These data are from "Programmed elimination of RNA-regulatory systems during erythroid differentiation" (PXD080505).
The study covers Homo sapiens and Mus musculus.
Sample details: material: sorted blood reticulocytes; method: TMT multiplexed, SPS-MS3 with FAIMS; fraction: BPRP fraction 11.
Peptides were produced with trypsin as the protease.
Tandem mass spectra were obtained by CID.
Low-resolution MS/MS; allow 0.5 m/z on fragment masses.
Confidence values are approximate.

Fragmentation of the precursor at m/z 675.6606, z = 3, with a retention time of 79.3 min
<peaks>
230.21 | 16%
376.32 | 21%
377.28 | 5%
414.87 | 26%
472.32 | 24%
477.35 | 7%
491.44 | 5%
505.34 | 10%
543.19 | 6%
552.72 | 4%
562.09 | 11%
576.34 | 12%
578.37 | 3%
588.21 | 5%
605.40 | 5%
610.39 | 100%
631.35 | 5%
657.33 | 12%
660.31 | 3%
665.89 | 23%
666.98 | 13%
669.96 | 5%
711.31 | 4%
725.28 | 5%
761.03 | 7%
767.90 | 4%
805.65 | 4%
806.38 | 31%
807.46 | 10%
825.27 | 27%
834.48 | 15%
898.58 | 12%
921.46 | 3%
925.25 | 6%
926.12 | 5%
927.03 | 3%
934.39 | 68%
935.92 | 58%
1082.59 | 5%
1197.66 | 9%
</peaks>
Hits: unassigned
Precursor neutral mass: 2023.960 Da